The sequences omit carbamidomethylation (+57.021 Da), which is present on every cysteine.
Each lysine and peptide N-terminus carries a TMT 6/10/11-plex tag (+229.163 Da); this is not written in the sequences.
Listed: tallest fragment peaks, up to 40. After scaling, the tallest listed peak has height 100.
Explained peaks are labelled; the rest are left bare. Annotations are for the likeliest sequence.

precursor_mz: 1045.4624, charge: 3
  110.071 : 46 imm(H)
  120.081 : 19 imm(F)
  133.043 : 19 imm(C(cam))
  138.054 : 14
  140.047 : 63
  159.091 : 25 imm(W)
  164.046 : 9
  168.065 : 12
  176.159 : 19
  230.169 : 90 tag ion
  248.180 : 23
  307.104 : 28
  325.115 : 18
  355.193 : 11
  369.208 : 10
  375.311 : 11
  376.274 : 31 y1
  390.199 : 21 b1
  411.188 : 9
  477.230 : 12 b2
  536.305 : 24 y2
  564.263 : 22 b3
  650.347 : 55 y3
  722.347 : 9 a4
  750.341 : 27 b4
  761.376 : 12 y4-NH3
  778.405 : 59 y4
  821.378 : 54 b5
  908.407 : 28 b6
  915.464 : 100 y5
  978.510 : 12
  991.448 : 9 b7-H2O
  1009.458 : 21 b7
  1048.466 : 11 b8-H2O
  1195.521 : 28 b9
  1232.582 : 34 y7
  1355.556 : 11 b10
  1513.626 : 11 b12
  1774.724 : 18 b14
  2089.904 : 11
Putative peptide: CSSWASTGECSANFQWMHQNCK
Estimated confidence: almost certain, 99%
Also possible: -
Theoretical neutral mass: 3133.3669 Da | Mass error: -0.5 ppm | Share of listed intensity explained: 76% | Measured neutral mass: 3133.365 Da | Order not shown by the fragments: G8-E9, S11-A12, N13-F14, W16-M17

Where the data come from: Species: Nematostella vectensis. Sample details: material: decellularized mesoglea (extracellular matrix). The protease here was trypsin. Data were collected on Q Exactive.